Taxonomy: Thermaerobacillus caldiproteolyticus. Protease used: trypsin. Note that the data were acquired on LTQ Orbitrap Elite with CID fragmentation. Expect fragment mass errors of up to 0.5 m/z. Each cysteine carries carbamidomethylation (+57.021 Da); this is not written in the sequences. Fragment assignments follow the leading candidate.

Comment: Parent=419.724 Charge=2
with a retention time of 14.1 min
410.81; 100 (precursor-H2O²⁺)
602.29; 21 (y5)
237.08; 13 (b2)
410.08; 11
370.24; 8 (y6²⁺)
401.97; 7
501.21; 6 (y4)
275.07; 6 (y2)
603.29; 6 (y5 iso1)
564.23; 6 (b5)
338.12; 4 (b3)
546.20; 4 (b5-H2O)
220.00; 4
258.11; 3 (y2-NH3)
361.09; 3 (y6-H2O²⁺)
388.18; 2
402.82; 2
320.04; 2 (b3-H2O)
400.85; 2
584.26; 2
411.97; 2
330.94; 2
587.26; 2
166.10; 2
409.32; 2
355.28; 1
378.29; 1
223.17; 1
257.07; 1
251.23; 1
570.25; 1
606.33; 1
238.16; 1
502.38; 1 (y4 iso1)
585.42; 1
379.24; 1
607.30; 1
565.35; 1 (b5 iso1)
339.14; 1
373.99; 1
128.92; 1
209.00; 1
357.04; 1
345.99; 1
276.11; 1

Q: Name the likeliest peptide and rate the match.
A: VHTPEQK
How sure: near certain, 98%
Runners-up: none in contention

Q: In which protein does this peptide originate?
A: Proline--tRNA ligase (proS, A0A7W0BYY8), residues 255 to 261.

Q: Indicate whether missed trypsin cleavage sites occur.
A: No site was missed.